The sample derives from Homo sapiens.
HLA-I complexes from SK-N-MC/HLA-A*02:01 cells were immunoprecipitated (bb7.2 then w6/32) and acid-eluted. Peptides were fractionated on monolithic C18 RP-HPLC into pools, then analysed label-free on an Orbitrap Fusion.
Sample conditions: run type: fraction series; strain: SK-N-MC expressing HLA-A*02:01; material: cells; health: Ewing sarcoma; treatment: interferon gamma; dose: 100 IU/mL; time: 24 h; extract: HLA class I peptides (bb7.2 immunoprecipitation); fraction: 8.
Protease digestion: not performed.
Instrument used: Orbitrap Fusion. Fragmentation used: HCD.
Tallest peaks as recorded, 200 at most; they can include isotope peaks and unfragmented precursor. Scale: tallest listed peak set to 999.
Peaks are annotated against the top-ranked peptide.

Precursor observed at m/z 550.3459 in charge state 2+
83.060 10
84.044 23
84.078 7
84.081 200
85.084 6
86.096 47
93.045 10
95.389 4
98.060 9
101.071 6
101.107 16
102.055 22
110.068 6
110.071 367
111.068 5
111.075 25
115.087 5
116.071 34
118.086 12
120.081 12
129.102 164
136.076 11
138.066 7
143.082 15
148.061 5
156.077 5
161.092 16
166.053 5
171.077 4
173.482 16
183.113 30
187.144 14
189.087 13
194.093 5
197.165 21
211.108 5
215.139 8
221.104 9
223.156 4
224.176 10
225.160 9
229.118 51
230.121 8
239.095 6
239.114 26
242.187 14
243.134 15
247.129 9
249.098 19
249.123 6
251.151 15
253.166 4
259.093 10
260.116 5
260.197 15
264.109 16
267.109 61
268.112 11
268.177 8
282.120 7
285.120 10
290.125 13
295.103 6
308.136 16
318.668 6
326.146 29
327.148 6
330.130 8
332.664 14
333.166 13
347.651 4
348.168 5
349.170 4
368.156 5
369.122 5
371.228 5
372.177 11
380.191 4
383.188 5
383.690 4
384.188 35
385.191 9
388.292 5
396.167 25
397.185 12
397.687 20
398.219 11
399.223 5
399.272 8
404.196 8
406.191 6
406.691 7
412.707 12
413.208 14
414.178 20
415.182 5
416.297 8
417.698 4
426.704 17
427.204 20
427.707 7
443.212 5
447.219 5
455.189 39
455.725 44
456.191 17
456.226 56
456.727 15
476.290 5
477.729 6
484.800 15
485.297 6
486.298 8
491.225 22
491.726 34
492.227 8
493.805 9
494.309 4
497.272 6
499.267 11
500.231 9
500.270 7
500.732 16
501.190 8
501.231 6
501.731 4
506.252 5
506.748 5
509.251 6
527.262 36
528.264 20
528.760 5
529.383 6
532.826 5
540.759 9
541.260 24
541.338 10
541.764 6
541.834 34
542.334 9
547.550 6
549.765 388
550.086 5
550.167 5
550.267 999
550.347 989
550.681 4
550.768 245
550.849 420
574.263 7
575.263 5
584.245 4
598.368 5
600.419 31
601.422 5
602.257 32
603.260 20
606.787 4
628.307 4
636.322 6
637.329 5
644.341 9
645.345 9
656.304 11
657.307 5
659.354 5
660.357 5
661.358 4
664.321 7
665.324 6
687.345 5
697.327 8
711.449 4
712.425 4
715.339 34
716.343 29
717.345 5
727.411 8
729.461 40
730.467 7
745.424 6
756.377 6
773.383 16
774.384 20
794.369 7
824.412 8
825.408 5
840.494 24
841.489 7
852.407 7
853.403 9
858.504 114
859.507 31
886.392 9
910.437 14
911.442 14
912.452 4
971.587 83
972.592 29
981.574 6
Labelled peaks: imm(E-18) at 84.044, imm(K-17) at 84.081, imm(K-17) 13C at 85.084, imm(L/I) at 86.096, a(1) at 101.107, imm(E) at 102.055, b(2)-18 at 224.176, b(2)-17 at 225.160, b(2) at 242.187, y(2) at 260.197, b(3) at 371.228, y(3)-17 at 399.272, y(3) at 416.297, b(8)(2+) at 484.800, b(8)(2+) 13C at 485.297, y(8)(2+) at 486.298, y(4) at 529.383, precursor-18(2+) at 541.338, precursor-17(2+) at 541.834, precursor-17(2+) 13C at 542.334, precursor(2+) at 550.347, precursor(2+) 13C at 550.849, y(5) at 600.419, y(5) 13C at 601.422, y(6)-18 at 711.449, y(6) at 729.461, y(6) 13C at 730.467, b(7) at 840.494, y(7) at 858.504, y(7) 13C at 859.507, y(8) at 971.587, y(8) 13C at 972.592
Call: KLEEALRKL
Conf.: 99%
Modifications: none
Elemental formula: C49H90N14O14
Theoretical neutral mass: 1098.6761 Da
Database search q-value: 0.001
Protein: Dixin (DIXDC1, Q155Q3)
Location: 440-448
Protein's organism: Homo sapiens
Precursor neutral mass: 1098.677 Da
Probable co-eluting peptide: STHEFLHEV/2 at m/z 549.76, with y(1) at 118.086, b(2) at 189.087, y(2) at 247.129, b(3) at 326.146, y(3) at 384.188, b(4) at 455.189, y(4) at 497.272, b(5) at 602.257, y(5) at 644.341, b(6) at 715.339, y(6) at 773.383, y(7) at 910.437